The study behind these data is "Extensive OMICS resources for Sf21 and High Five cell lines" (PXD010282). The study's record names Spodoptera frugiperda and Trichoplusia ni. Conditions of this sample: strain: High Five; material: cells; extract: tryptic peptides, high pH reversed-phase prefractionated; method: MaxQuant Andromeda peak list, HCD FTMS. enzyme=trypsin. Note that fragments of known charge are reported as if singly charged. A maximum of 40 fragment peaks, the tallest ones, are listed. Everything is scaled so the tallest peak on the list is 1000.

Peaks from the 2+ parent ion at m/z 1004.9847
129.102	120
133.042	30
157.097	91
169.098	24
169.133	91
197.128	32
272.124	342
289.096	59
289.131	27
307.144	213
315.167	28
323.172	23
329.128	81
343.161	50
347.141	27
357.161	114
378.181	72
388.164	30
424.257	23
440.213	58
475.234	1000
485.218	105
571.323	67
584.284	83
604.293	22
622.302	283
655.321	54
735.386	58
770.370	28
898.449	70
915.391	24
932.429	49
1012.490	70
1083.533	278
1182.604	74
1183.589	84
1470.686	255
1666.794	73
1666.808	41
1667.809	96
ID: GVDAPVC[Carbamidomethyl]QVANYLFPAC[Carbamidomethyl]K 0.99
PTMs: carbamidomethylation on C7 and carbamidomethylation on C17
Theoretical neutral mass: 2007.9547 Da
Bonds covered: 14 of 17
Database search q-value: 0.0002
From protein: Probable malonyl-CoA-acyl carrier protein transacylase, mitochondrial (LOC113500975, A0A7E5WAP3)
Species: Trichoplusia ni
Peak identities: y2 at 307.144, y3 at 378.181, y4 at 475.234, y5 at 622.302, y6 at 735.386, y7 at 898.449, y8 at 1012.490, y9 at 1083.533, y10 at 1182.604, y12 at 1470.686, y14 at 1666.808, b2 at 157.097, b3 at 272.124, b4 at 343.161, b5 at 440.213, y2-H2O at 289.131, a2 at 129.102, a4 at 315.167, AP internal at 169.098, PV-CO internal at 169.133, PV internal at 197.128, C[Carbamidomethyl]Q internal at 289.096, PAC[Carbamidomethyl] internal at 329.128, PVC[Carbamidomethyl] internal at 357.161, VC[Carbamidomethyl]Q internal at 388.164, PVC[Carbamidomethyl]Q internal at 485.218, PVC[Carbamidomethyl]QV internal at 584.284, PVC[Carbamidomethyl]QVA internal at 655.321, Imm-C(cam) at 133.042